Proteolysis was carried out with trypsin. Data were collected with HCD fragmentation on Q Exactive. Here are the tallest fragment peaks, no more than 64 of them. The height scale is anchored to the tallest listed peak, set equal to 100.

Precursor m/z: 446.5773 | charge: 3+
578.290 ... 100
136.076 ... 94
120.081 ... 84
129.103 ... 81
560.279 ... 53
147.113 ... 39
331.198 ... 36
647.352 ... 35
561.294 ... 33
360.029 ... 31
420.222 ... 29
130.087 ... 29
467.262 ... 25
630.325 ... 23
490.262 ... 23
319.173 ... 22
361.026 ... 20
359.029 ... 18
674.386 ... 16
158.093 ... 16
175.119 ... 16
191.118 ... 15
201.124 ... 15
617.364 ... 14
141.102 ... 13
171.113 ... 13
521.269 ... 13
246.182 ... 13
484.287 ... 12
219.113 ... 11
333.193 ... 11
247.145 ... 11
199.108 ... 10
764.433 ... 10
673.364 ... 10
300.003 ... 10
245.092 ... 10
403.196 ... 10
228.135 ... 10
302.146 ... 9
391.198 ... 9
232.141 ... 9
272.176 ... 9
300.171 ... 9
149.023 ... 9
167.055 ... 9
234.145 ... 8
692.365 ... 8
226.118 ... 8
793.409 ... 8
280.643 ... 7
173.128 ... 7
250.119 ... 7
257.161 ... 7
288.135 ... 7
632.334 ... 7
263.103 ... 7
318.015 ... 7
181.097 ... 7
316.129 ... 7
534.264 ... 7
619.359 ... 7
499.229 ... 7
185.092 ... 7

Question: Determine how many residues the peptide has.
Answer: Its length is 12 residues.

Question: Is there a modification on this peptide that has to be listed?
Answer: No, there is none to report.

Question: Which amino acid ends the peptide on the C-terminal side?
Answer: R = arginine.

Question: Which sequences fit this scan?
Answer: KQLNYLGTTSGR
Reliability: 0.99

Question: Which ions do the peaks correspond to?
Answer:
175.119,y1
232.141,y2
319.173,y3
420.222,y4
521.269,y5
578.290,y6
257.161,b2
484.287,b4
647.352,b5
158.093,y1-NH3
302.146,y3-NH3
403.196,y4-NH3
560.279,y6-H2O
280.643,y6-H2O 2+
673.364,y7-H2O
120.081,b2-H2O 2+
467.262,b4-NH3
630.325,b5-NH3
619.359,a5
171.113,internal-LG
228.135,internal-LN
391.198,internal-LNY
136.076,immonium Y

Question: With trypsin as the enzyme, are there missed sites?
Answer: No cut occurred after K1, so the count is 1.

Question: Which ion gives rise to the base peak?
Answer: The ion y6 gives the peak at m/z 578.290; it corresponds to the last 6 residues (GTTSGR), charge 1+.